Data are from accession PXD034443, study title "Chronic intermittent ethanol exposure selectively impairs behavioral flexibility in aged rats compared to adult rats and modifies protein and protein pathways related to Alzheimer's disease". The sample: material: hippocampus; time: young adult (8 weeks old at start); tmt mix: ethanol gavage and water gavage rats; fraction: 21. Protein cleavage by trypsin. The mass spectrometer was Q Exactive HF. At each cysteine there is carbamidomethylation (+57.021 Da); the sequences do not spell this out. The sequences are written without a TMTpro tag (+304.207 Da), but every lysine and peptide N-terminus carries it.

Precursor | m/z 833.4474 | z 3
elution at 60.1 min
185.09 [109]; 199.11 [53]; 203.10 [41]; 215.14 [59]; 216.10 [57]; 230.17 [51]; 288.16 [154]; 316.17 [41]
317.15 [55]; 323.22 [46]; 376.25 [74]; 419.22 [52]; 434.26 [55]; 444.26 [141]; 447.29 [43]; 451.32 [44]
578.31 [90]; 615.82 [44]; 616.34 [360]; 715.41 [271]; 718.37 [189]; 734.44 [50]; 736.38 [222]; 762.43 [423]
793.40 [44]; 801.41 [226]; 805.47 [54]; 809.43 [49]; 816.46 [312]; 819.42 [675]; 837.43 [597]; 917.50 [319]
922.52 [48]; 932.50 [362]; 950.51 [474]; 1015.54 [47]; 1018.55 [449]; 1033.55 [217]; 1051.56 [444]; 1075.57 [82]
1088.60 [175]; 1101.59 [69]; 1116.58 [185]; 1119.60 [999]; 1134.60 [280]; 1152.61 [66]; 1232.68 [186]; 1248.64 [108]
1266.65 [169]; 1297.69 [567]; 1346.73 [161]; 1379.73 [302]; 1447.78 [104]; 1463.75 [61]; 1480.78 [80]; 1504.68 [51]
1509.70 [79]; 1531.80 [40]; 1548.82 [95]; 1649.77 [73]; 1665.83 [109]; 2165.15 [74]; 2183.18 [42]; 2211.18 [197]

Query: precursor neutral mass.
2497.320 Da. Working: subtract the proton mass 1.00728 from the m/z, then multiply by 3.

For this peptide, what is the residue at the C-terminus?
Alanine (A).

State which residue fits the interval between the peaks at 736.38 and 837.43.
The gap amounts to 101.05; the matching residue is threonine (T) at residue mass 101.05.

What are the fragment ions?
[(288.16, "y3 +PTA"), (444.26, "y4 +R"), (616.34, "y6 +AT"), (715.41, "y7 +V"), (816.46, "y8 +T"), (917.50, "y9 +T"), (1018.55, "y10 +T"), (1119.60, "y11 +T"), (1232.68, "y12 +I"), (1346.73, "y13 +N"), (1447.78, "y14 +T"), (1548.82, "y15 +T"), (434.26, "b1 +E"), (578.31, "b3 +GS"), (736.38, "b5 +AS"), (837.43, "b6 +T"), (950.51, "b7 +I"), (1051.56, "b8 +T"), (1152.61, "b9 +T"), (1266.65, "b10 +N"), (1379.73, "b11 +I"), (1480.78, "b12 +T"), (2211.18, "b19"), (1101.59, "y11-H2O"), (1531.80, "y15-NH3"), (718.37, "b5-H2O"), (819.42, "b6-H2O"), (932.50, "b7-H2O"), (1033.55, "b8-H2O"), (1134.60, "b9-H2O"), (1248.64, "b10-H2O"), (1463.75, "b12-NH3"), (809.43, "a6"), (922.52, "a7"), (2183.18, "a19"), (185.09, "int(TT-H2O)"), (199.11, "int(PT)"), (203.10, "int(TT)"), (215.14, "int(TI)"), (216.10, "int(TN)"), (317.15, "int(TTN)")]

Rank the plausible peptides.
EGSASTITTNITTTTVATRPTA
Probability: 99%
Lower-ranked matches: none found

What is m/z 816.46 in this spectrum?
m/z 816.46 corresponds to y8, i.e. the last 8 residues (TVATRPTA), charge 1+.

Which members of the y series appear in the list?
y3, y4, y6, y7, y8, y9, y10, y11, y12, y13, y14 and y15.